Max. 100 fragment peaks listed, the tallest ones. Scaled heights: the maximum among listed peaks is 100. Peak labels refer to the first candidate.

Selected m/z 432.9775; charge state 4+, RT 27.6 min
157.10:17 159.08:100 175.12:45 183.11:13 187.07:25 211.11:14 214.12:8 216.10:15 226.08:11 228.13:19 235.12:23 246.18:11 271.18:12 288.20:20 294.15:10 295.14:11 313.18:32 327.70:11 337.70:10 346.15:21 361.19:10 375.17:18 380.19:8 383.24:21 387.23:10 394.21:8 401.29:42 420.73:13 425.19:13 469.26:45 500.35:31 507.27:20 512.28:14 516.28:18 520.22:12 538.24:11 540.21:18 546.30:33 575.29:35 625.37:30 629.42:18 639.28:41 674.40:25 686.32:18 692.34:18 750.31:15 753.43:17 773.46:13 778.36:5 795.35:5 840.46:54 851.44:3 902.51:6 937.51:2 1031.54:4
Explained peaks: 175.12 -> y1; 214.12 -> b2; 337.70 -> y5^2; 387.23 -> y6^2; 507.27 -> y8-H2O^2; 516.28 -> y8^2; 546.30 -> y4; 674.40 -> y5; 773.46 -> y6; 902.51 -> y7; 1031.54 -> y8
Best match: VNENQLEEVKNKER
P(correct): 0.99
Modified residues: none
Mass error: +0.4 ppm
Bond coverage: 7 of 13
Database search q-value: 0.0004
Measured neutral mass: 1727.881 Da
Order taken from the database: V1-N2, E3-L6, N11-E13

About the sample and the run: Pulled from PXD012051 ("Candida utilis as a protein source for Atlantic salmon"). Sample species: Salmo salar. Digestion of the proteins employed trypsin. Which instrument? Q Exactive.